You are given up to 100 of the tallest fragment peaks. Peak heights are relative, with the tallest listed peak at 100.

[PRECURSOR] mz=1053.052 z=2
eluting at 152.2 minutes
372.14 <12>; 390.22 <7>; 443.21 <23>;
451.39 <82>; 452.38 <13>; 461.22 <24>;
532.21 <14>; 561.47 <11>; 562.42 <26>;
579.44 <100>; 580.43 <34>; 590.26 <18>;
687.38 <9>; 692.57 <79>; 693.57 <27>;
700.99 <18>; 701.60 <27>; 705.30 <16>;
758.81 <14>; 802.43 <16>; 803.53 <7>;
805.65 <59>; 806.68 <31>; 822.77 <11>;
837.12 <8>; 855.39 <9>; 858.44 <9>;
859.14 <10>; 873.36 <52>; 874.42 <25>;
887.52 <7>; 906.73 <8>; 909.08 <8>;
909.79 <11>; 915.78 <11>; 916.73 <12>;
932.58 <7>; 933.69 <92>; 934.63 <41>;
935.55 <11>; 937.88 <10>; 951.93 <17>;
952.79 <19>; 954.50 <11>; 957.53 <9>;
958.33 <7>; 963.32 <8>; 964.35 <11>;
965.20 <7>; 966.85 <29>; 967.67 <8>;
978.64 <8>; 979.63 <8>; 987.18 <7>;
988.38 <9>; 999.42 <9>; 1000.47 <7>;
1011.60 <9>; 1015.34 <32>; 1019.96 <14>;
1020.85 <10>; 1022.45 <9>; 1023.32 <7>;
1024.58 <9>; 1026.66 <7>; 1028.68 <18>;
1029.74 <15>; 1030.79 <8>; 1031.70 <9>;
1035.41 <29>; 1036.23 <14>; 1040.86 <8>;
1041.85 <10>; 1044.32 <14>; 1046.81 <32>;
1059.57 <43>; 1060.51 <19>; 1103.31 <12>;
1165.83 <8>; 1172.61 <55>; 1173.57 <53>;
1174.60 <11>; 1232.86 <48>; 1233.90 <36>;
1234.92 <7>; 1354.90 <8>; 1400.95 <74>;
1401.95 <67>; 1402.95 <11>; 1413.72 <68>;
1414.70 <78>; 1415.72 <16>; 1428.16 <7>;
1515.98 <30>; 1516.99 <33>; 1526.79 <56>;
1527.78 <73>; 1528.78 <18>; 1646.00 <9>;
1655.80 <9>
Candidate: (ac)-MDTAEDPAWLQLLQK(tmtpro) (high, 99%)
PTMs: acetylation on the N-terminus and a TMTpro tag on K15; Explained intensity: 64%; Backbone bonds with an ion: 14 of 14; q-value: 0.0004; Stretches of unproven order: none
Assignments:
m/z 451.39: y1
m/z 579.44: y2
m/z 692.57: y3
m/z 805.65: y4
m/z 933.69: y5
m/z 1046.81: y6
m/z 1232.86: y7
m/z 1400.95: y9
m/z 700.99: y9++
m/z 1515.98: y10
m/z 758.81: y10++
m/z 909.08: y13++
m/z 966.85: y14++
m/z 390.22: b3
m/z 461.22: b4
m/z 590.26: b5
m/z 705.30: b6
m/z 802.43: b7
m/z 873.36: b8
m/z 1059.57: b9
m/z 1172.61: b10
m/z 1413.72: b12
m/z 1526.79: b13
m/z 561.47: y2-H2O
m/z 915.78: y5-H2O
m/z 1028.68: y6-H2O
m/z 372.14: b3-H2O
m/z 443.21: b4-H2O
m/z 687.38: b6-H2O
m/z 855.39: b8-H2O
m/z 1044.32: prec-H2O++
m/z 452.38: y1 isotope
m/z 580.43: y2 isotope
m/z 693.57: y3 isotope
m/z 803.53: b7 isotope
m/z 806.68: y4 isotope
m/z 874.42: b8 isotope
m/z 934.63: y5 isotope
m/z 1060.51: b9 isotope
m/z 1233.90: y7 isotope
m/z 1401.95: y9 isotope
m/z 1516.99: y10 isotope

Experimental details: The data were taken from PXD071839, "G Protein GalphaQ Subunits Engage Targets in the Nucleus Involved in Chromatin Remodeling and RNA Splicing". Organism of origin: Homo sapiens. The sample: strain: HEK293A; material: cells; extract: streptavidin pulldown of biotinylated proteins; multiplexed conditions: Galphaq(Q209L)-TurboID, Galphaq(wild type)-TurboID, TurboID-CaaX control. Cleaved with trypsin. The instrument was Orbitrap Fusion, and the fragmentation method was CID. Fragment m/z values are accurate only to about 0.5.